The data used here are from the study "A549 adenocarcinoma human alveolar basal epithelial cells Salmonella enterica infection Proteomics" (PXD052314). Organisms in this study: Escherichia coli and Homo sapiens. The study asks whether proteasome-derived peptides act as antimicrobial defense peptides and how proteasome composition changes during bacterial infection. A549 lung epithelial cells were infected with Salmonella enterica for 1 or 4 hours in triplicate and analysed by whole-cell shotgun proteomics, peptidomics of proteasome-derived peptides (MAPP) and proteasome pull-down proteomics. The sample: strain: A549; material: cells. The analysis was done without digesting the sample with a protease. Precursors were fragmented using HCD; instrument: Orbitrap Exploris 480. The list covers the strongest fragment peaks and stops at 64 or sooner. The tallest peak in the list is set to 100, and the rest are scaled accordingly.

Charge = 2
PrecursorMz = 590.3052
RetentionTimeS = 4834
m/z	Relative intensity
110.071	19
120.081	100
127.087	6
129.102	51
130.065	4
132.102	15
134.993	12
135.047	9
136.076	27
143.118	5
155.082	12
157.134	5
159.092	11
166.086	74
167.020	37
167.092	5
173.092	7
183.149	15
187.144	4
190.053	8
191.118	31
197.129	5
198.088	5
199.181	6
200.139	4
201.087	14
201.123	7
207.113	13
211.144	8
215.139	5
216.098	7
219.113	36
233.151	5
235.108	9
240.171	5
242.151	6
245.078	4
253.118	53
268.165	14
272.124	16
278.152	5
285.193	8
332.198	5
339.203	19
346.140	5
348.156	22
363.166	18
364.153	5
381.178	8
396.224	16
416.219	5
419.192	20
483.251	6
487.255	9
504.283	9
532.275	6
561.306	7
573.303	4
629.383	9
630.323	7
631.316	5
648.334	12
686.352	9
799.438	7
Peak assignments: 166.09 y1 +F | 253.12 y2 +S | 381.18 y3 +Q | 648.33 y6 +GPL | 219.11 b2 +FA | 348.16 b3 +E | 419.19 b4 +A | 532.28 b5 +L | 686.35 b7 +GP | 799.44 b8 +L | 235.11 y2-H2O | 363.17 y3-H2O | 364.15 y3-NH3 | 573.30 y5-H2O | 630.32 y6-H2O | 191.12 a2 | 504.28 a5 | 127.09 int(GP-CO) | 155.08 int(GP) | 173.09 int(AE-CO) | 183.15 int(PL-CO) | 198.09 int(QS-H2O) | 201.09 int(AE) | 211.14 int(PL) | 216.10 int(QS) | 242.15 int(LQ) | 268.17 int(LGP) | 272.12 int(AEA) | 339.20 int(PLQ) | 396.22 int(GPLQ) | 120.08 F immonium | 167.09 y1 13C
Peptide candidates:
1. FAEALGPLQSF (prob. 99%)
Monoisotopic mass: 1178.5972 Da
Error: -1.1 ppm
Intensity explained: 64%
Residues whose order the peaks leave open: F1-A2, G6-P7